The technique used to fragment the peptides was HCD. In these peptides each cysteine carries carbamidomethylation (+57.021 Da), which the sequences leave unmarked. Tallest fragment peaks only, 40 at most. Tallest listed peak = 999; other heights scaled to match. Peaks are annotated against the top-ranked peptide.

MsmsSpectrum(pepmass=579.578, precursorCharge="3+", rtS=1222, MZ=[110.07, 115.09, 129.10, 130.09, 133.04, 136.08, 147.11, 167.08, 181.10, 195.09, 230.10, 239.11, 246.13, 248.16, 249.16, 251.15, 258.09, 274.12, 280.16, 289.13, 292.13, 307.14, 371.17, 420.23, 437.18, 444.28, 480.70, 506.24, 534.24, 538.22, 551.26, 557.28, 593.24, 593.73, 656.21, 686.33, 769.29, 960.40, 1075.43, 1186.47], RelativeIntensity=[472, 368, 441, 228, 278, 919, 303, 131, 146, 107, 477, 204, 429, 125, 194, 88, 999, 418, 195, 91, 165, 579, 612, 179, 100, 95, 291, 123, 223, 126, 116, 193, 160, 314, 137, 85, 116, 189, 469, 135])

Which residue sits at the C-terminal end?
Lysine (K)

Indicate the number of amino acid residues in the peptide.
14 amino acid residues.

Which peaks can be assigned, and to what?
147.11 y1 +K | 307.14 y2 +C | 420.23 y3 +I | 557.28 y4 +H | 686.33 y5 +E | 960.40 y8 +GGC | 480.70 y8 2+ | 1075.43 y9 +N[Deamidated] | 538.22 y9 2+ | 258.09 b2 +PC | 371.17 b3 +L | 534.24 b4 +Y | 129.10 y1-H2O | 130.09 y1-NH3 | 289.13 y2-H2O | 593.24 y10-H2O 2+ | 593.73 y10-NH3 2+ | 230.10 a2 | 506.24 a4 | 246.13 internal CL-CO | 251.15 internal HI | 274.12 internal CL | 292.13 internal YQ | 437.18 internal CLY | 110.07 imm(H) | 133.04 imm(C(cam)) | 136.08 imm(Y)

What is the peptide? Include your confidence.
PCLYQN[Deamidated]GGCEHICK
How sure: confident, 99%

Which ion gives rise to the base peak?
m/z 258.09 is labelled b2, which refers to the first 2 residues (PC), charge 1+.